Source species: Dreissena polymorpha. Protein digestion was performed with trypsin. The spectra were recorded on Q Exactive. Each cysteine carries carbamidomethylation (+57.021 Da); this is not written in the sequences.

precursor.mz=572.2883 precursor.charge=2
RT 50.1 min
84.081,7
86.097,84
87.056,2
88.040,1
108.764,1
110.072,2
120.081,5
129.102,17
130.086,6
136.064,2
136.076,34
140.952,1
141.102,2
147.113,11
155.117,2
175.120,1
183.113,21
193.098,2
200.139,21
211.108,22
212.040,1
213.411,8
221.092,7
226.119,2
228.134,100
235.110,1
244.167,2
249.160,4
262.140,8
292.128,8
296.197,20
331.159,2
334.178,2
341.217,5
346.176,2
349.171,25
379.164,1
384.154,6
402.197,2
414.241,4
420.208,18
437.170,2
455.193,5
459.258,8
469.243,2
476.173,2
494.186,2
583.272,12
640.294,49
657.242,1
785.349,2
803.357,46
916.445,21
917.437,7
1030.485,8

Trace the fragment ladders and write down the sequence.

The uncharged mass of the precursor at m/z 572.2883 (2+) is 1142.562 Da.

For the y series, read from the C-terminus and start from water plus a proton (19.018):
y1 147.113: +128.095 = K
y2 262.140: +115.027 = D
y3 349.171: +87.031 = S
y4 420.208: +71.037 = A
y5 583.272: +163.064 = Y
y6 640.294: +57.022 = G
y7 803.357: +163.063 = Y
y8 916.445: +113.088 = L/I
y9 1030.485: +114.040 = N
Last y -> MH+ (whole peptide): 113.08 = L/I

Series: b; read from: N-terminus; start: a proton (1.007):
b2 228.134: +227.127 = perhaps A + R, or L/I + N, or Q + V (order unknown)
b3 341.217: +113.083 = L/I

The peptide matched here is LNIYGYASDK; its mass is calculated as 1142.561 Da. The mass differences alone cannot distinguish L from I.

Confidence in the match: 99%
Annotation: Imm-K-NH3 (84.08), Imm-L/I (86.10), Imm-N (87.06), Imm-D (88.04), y1-H2O (129.10), y1-NH3 (130.09), Imm-Y (136.08), y1 (147.11), YG-CO internal (193.10), a2 (200.14), b2-NH3 (211.11), YG internal (221.09), b2 (228.13), y2 (262.14), GYA internal (292.13), y3-H2O (331.16), IYG internal (334.18), b3 (341.22), y3 (349.17), GYAS internal (379.16), YGY internal (384.15), y4-H2O (402.20), y4 (420.21), YGYA internal (455.19), y5 (583.27), y6 (640.29), y7-H2O (785.35), y7 (803.36), y8 (916.45), y9 (1030.49)